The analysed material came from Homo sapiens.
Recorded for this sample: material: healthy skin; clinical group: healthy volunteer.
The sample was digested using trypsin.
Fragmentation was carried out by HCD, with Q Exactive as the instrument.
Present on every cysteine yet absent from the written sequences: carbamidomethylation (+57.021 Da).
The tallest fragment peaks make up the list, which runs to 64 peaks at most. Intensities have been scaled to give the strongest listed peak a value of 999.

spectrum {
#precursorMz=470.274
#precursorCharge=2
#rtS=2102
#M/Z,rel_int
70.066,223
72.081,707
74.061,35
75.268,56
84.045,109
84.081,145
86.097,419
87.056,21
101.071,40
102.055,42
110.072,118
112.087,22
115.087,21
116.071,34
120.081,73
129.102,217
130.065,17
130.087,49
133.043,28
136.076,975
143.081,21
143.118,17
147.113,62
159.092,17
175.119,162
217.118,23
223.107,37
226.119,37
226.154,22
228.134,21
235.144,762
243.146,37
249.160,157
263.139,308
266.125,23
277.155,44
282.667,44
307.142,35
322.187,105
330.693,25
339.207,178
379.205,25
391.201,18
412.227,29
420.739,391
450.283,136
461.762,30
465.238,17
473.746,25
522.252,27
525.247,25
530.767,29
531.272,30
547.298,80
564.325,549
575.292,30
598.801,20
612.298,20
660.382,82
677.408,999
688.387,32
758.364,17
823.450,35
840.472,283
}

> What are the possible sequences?
#1 VYLNKFR, probability 99%

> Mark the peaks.
* 175.119 = y1
* 322.187 = y2
* 450.283 = y3
* 564.325 = y4
* 282.667 = y4++
* 677.408 = y5
* 339.207 = y5++
* 840.472 = y6
* 420.739 = y6++
* 263.139 = b2
* 547.298 = y4-NH3
* 660.382 = y5-NH3
* 330.693 = y5-NH3++
* 823.450 = y6-NH3
* 412.227 = y6-NH3++
* 235.144 = a2
* 461.762 = p-NH3++
* 228.134 = internal LN
* 243.146 = internal NK
* 249.160 = internal YL-CO
* 277.155 = internal YL
* 72.081 = Imm-V
* 84.081 = Imm-K-NH3
* 86.097 = Imm-L/I
* 87.056 = Imm-N
* 112.087 = Imm-R-NH3
* 120.081 = Imm-F
* 136.076 = Imm-Y

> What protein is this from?
Collagen alpha-3(VI) chain (COL6A3, P12111), residues 1932 to 1938.